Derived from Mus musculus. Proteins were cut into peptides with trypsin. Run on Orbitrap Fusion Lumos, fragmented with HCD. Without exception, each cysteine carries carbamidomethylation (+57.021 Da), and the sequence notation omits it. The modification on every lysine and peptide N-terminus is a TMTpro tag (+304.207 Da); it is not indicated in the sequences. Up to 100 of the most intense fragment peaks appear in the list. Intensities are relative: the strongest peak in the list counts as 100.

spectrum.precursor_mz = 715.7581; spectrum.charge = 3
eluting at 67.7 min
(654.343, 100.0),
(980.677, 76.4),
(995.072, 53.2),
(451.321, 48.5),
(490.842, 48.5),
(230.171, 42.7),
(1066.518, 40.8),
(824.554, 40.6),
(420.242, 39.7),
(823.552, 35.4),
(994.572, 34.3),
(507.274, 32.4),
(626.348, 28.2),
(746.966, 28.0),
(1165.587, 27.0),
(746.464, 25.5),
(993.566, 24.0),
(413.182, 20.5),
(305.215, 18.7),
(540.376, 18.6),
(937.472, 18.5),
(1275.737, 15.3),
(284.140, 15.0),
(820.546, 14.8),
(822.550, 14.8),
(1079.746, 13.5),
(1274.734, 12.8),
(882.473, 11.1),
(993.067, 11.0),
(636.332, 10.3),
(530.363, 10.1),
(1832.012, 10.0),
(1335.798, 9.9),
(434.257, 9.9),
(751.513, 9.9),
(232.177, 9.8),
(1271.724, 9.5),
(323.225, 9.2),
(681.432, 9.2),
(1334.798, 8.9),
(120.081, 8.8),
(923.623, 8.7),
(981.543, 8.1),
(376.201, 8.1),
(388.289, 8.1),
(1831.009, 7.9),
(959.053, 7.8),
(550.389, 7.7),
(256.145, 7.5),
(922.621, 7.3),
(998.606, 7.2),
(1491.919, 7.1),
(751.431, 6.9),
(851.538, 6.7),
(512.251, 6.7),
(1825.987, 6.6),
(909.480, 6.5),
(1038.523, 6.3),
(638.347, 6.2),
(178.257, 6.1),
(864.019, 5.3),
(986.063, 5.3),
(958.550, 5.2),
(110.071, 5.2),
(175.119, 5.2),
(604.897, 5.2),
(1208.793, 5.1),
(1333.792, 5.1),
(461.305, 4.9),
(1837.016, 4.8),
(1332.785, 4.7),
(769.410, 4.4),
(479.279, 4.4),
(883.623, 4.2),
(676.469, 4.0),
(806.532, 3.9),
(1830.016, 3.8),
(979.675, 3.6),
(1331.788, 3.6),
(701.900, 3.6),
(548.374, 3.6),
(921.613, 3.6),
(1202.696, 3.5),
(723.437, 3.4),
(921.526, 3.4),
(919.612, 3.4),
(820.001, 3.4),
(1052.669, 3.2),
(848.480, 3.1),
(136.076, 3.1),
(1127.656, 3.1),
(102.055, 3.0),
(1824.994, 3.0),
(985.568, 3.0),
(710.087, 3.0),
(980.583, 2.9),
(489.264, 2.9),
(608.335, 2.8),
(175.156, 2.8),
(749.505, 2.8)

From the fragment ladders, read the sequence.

The precursor at m/z 715.7581 with charge 3+ has a neutral mass of 2144.252 Da.

y series | from C-terminus | start H2O + H+ (19.018):
y1 451.321: +432.303 = K(+304.21)
y2 883.623: +432.302 = K(+304.21)
y3 980.677: +97.054 = P
y4 1079.746: +99.069 = V
y5 1208.793: +129.047 = E
y7 1491.919: +283.126 = a gap that could be P + W
What remains between the final y ion and the whole peptide (MH+)? 653.34 = a gap that could be W + Y, after taking off the terminal +304.21

b ions read from the N-terminal end; the starting point is a proton (1.007):
b1 420.242: +419.235 = D with the terminal +304.21
b2 507.274: +87.032 = S
b3 654.343: +147.069 = F
b5 937.472: +283.129 = a gap that could be P + W
b6 1066.518: +129.046 = E
b7 1165.587: +99.069 = V
Subtract the last b ion from the whole peptide (MH+, less water): 961.66 = an unassigned stretch

That gives DSF[gap 283.129]EVPKK; these steps do not settle the rest.

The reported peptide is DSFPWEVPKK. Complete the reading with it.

The gap of 283.129 is PW, calculated 283.132.
Total: 2144.245 Da calculated, 2144.252 Da from the precursor.

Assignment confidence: confident, 99%
What each peak is:
- y1, 451.321
- y2, 883.623
- y3, 980.677
- y3(2+), 490.842
- y4, 1079.746
- y4(2+), 540.376
- y5, 1208.793
- y5(2+), 604.897
- y7, 1491.919
- y7(2+), 746.464
- y8(2+), 820.001
- b1, 420.242
- b2, 507.274
- b3, 654.343
- b5, 937.472
- b6, 1066.518
- b7, 1165.587
- b2-H2O, 489.264
- b3-H2O, 636.332
- a2, 479.279
- a3, 626.348
- a5, 909.480
- a6, 1038.523
- p-NH3(3+), 710.087
- int. PW-CO, 256.145
- int. PW, 284.140
- int. PWE, 413.182
- int. PWEV, 512.251
- int. PK, 530.363
- Imm-E, 102.055
- Imm-F, 120.081
- whole tag, 305.215
- y7(2+)+i, 746.966